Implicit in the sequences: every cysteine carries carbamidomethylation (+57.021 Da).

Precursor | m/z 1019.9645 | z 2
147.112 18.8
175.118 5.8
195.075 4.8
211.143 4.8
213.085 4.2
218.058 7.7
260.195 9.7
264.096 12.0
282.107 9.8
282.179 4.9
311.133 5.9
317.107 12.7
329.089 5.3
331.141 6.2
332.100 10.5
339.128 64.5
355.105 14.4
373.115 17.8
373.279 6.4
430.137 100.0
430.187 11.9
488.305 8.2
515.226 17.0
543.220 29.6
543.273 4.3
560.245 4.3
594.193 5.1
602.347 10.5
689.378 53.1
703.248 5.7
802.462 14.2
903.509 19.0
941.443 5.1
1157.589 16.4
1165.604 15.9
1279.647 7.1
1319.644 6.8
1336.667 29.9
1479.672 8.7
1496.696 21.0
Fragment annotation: y1 = 147.11, b2-H2O = 195.08, b2 = 213.09, int(CG) = 218.06, y2 = 260.20, int(SND) = 317.11, int(CGL) = 331.14, int(CGN) = 332.10, b3-H2O = 355.11, b3 = 373.12, y3 = 373.28, b4 = 430.14, y4 = 488.31, a5 = 515.23, b5 = 543.22, y5 = 602.35, y6 = 689.38, b6 = 703.25, y7 = 802.46, y8 = 903.51, y10 = 1165.60, y11 = 1279.65, y12-NH3 = 1319.64, y12 = 1336.67, y13-NH3 = 1479.67, y13 = 1496.70
Peptide call: (-17.03)-QTCGLCGNFDTISNDLIK
Reliability: secure
PTMs: cyclisation to pyroglutamate on the N-terminus | Chemical formula: C85H135N23O31S2 | Theoretical neutral mass: 2037.9136 Da | Matched intensity: 74% | Bonds covered: 15 of 17 | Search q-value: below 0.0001 | Protein match: VWFD domain-containing protein (A0A671UB16) | Position in protein: 129-146 | Taxon: Sparus aurata | Measured neutral mass: 2037.914 Da | Order taken from the database: Q1-T2, F9-D10

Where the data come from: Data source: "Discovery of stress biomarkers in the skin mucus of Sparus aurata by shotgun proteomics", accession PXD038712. Biological source: Sparus aurata. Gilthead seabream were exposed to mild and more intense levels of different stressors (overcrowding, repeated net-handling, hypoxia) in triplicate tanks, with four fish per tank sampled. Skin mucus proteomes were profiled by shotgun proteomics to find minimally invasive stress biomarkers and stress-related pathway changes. Recorded for this sample: material: skin mucus; treatment: hypoxia. Proteolysis was carried out with trypsin. MS/MS acquired on Q Exactive.